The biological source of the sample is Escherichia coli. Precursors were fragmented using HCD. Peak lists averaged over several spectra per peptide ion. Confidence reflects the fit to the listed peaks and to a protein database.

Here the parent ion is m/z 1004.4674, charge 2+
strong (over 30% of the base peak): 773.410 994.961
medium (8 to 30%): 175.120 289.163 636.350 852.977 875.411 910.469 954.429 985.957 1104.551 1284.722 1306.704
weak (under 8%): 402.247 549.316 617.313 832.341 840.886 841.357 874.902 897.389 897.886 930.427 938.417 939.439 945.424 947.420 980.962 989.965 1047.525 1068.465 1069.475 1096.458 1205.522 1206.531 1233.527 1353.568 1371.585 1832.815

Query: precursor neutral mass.
It is 2006.920 Da, since (m/z − 1.00728) × 2 gives that value.

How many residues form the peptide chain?
Residue count: 17.

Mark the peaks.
{"175.120": "y1", "289.163": "y2", "402.247": "y3", "549.316": "y4", "636.350": "y5", "773.410": "y6", "910.469": "y7", "1047.525": "y8", "1104.551": "y9"}

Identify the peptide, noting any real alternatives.
EQCDLLVCGHHHSFINR (high)

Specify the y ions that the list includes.
y1, y2, y3, y4, y5, y6, y7, y8 and y9.

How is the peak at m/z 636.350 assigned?
Assignment for m/z 636.350: y5, i.e. the last 5 residues (SFINR), charge 1+.